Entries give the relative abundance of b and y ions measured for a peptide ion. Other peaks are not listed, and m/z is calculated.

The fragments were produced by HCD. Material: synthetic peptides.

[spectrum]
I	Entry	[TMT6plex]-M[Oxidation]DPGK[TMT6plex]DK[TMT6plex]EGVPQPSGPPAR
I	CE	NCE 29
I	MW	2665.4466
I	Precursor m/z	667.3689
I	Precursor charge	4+
175.119 [7.5] y1
341.188 [10.0] y7(2+)
440.262 [2.5] y4
453.743 [12.5] y9(2+)
492.233 [32.5] b2
497.283 [7.5] y5
535.636 [2.5] b8(3+)
559.799 [7.5] b6(2+)
584.315 [7.5] y6
587.666 [30.0] b10(3+)
620.016 [2.5] b11(3+)
662.703 [35.0] b12(3+)
681.368 [60.0] y7
725.748 [100.0] y17(3+)
743.071 [5.0] b15(3+)
764.090 [5.0] y18(3+)
774.938 [15.0] y13(2+)
809.426 [5.0] y8
831.460 [7.5] b9(2+)
832.452 [2.5] y14(2+)
880.995 [17.5] b10(2+)
906.479 [35.0] y9
993.550 [5.0] b12(2+)
1062.569 [5.0] y11

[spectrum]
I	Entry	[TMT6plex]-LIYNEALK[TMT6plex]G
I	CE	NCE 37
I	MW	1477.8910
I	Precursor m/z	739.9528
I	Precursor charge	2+
343.254 [100.0] b1
433.297 [39.0] y2
456.338 [65.0] b2
546.381 [27.0] y3
617.418 [36.0] y4
619.402 [30.0] b3
702.437 [22.0] b8(2+)
733.445 [26.0] b4
746.461 [24.0] y5
860.504 [38.0] y6
862.487 [50.0] b5
933.524 [50.0] b6
1023.567 [68.0] y7
1046.608 [30.0] b7
1136.651 [44.0] y8

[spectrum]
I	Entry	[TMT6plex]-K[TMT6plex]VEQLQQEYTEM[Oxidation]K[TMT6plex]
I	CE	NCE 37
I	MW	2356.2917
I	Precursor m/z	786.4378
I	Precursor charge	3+
262.159 [1.0] y2(2+)
294.218 [11.0] b1(2+)
343.752 [8.0] b2(2+)
376.276 [37.0] y1
408.273 [58.0] b3(2+)
472.302 [100.0] b4(2+)
523.311 [12.0] y2
528.845 [53.0] b5(2+)
587.428 [23.0] b1
592.874 [74.0] b6(2+)
652.354 [9.0] y3
656.903 [42.0] b7(2+)
686.497 [9.0] b2
721.424 [38.0] b8(2+)
753.401 [13.0] y4
802.956 [7.0] b9(2+)
815.539 [22.0] b3
853.480 [23.0] b10(2+)
916.465 [5.0] y5
918.001 [2.0] b11(2+)
943.598 [28.0] b4
1045.507 [4.0] y6
1056.682 [16.0] b5
1173.566 [2.0] y7
1184.740 [12.0] b6
1312.799 [4.0] b7
1441.842 [2.0] b8

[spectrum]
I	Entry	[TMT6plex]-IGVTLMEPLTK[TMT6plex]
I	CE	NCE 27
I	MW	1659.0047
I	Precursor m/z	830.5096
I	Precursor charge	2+
343.254 [38.0] b1
376.276 [28.0] y1
400.276 [11.0] b2
477.323 [11.0] y2
499.344 [43.0] b3
600.392 [23.0] b4
687.460 [100.0] y4
713.476 [30.0] b5
816.503 [33.0] y5
844.516 [32.0] b6
947.543 [34.0] y6
973.559 [66.0] b7
1060.627 [16.0] y7
1161.675 [29.0] y8
1183.696 [5.0] b9
1284.744 [7.0] b10
1317.765 [19.0] y10

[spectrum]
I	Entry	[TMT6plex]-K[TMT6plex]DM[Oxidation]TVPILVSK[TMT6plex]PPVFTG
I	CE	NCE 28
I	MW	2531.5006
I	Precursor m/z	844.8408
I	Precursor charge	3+
177.087 [3.0] y2
324.155 [2.0] y3
351.731 [15.0] b2(2+)
425.249 [3.0] b3(2+)
475.773 [11.0] b4(2+)
525.307 [90.0] b5(2+)
573.833 [5.0] b6(2+)
617.329 [100.0] y6
630.375 [36.0] b7(2+)
637.390 [2.0] y10(2+)
686.917 [39.0] b8(2+)
702.455 [2.0] b2
736.452 [27.0] b9(2+)
742.458 [11.0] y12(2+)
779.968 [9.0] b10(2+)
958.596 [93.0] b11(2+)
974.587 [9.0] y7
1049.607 [15.0] b5
1061.619 [22.0] y8
1105.183 [3.0] b14(2+)
1160.688 [14.0] y9
1273.772 [8.0] y10
1483.909 [18.0] y12

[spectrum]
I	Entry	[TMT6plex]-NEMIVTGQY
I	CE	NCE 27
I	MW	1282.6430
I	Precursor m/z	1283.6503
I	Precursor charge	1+
344.213 [5.0] b1
468.209 [1.0] y4
473.256 [16.0] b2
567.277 [1.0] y5
604.296 [38.0] b3
717.380 [85.0] b4
816.449 [100.0] b5
917.496 [53.0] b6
974.518 [22.0] b7
1102.576 [46.0] b8

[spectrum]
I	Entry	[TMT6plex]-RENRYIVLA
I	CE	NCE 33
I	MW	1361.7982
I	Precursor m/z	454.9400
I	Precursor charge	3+
193.639 [3.0] b1(2+)
203.139 [23.0] y2
258.161 [3.0] b2(2+)
315.182 [1.0] b3(2+)
393.233 [12.0] b4(2+)
474.764 [14.0] b5(2+)
515.314 [2.0] b2
531.306 [59.0] b6(2+)
580.841 [100.0] b7(2+)
637.383 [17.0] b8(2+)
848.499 [1.0] y7

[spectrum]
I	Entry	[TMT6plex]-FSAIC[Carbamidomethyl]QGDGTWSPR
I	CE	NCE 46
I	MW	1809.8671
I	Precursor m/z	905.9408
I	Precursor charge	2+
175.119 [46.0] y1
272.172 [43.0] y2
359.204 [13.0] y3
377.239 [65.0] b1
464.271 [98.0] b2
535.308 [100.0] b3
545.283 [9.0] y4
646.331 [2.0] y5
648.392 [37.0] b4
703.352 [46.0] y6
808.422 [11.0] b5
818.379 [1.0] y7
875.401 [3.0] y8
936.481 [3.0] b6
993.503 [2.0] b7
1003.459 [1.0] y9
1108.529 [4.0] b8
1163.490 [1.0] y10
1165.551 [2.0] b9